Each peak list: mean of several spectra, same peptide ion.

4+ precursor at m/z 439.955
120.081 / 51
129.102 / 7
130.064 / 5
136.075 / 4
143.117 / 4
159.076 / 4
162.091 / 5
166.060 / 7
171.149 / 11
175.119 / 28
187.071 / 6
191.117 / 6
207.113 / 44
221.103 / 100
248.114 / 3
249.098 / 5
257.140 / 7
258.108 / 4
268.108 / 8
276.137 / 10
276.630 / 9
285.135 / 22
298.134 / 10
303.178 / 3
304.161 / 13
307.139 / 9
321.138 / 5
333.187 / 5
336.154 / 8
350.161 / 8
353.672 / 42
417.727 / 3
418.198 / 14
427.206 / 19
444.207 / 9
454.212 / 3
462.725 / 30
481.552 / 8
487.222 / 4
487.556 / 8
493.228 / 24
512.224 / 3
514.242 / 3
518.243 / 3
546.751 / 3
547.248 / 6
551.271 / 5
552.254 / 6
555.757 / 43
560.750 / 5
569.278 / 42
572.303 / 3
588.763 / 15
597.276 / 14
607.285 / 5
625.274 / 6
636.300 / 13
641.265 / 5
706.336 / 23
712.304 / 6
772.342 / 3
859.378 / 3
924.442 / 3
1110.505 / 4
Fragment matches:
- imm(F), 120.08
- GE-CO internal, 159.08
- y1, 175.12
- GE internal, 187.07
- FH-CO internal, 257.14
- GEA internal, 258.11
- y4-H2O 2+, 276.14
- y4-NH3 2+, 276.63
- FH internal, 285.14
- y2, 304.16
- y5 2+, 353.67
- y6-H2O 2+, 418.20
- y6 2+, 427.21
- y7-NH3 2+, 454.21
- y7 2+, 462.73
- y8-H2O 2+, 518.24
- y9-H2O 2+, 546.75
- y9-NH3 2+, 547.25
- y4-H2O, 551.27
- y4-NH3, 552.25
- y9 2+, 555.76
- y4, 569.28
- y5, 706.34
- y7, 924.44
- y9, 1110.51
Top candidate: KSFHM[Oxidation]GEAFHQHER
Est. probability: 0.95
Modified residues: oxidation on M5 | Formula: C76H109N25O22S | Share of listed intensity explained: 50% | Protein: Alpha-D-glucose 1-phosphate phosphatase YihX (yihX, P0A8Y3) | Protein positions: 36-49 | Species: Escherichia coli | Residues whose order the peaks leave open: K1-M5, G6-E7, Q11-H12

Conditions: The sample was taken from Escherichia coli. Fragmentation by HCD.